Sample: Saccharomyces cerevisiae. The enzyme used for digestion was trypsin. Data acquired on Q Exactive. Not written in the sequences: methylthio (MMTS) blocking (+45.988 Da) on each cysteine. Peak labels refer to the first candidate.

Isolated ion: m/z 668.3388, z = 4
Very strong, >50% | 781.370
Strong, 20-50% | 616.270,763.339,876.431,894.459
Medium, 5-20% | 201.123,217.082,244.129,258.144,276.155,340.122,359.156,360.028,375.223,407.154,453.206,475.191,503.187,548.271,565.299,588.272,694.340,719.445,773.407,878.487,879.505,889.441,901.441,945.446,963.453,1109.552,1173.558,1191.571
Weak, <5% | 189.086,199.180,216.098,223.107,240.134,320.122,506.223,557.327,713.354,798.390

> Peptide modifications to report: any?
Yes. Mods: oxidation to kynurenine on W19.

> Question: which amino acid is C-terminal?
Lysine, K.

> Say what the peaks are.
276.155 y2 +EK | 375.223 y3 +V | 565.299 y4 +W(kyn) | 694.340 y5 +E | 781.370 y6 +S | 894.459 y7 +I | 1109.552 y9 +SQ | 503.187 b4 | 616.270 b5 +I | 763.339 b6 +F | 876.431 b7 +L | 963.453 b8 +S | 1191.571 b10 +LD | 258.144 y2-H2O | 548.271 y4-NH3 | 889.441 y15-NH3^2 | 945.446 b8-H2O | 1173.558 b10-H2O | 223.107 a2 | 475.191 a4 | 588.272 a5 | 189.086 ES-CO internal | 201.123 LS internal | 216.098 SQ internal | 217.082 ES internal | 244.129 DK internal | 320.122 EW(kyn) internal | 340.122 SDH internal | 407.154 SEW(kyn) internal | 453.206 SDHI internal | 506.223 SEW(kyn)V internal

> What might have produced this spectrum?
- YSDHIFLSLDKLESQISEW(kyn)VEK	fairly confident, 90%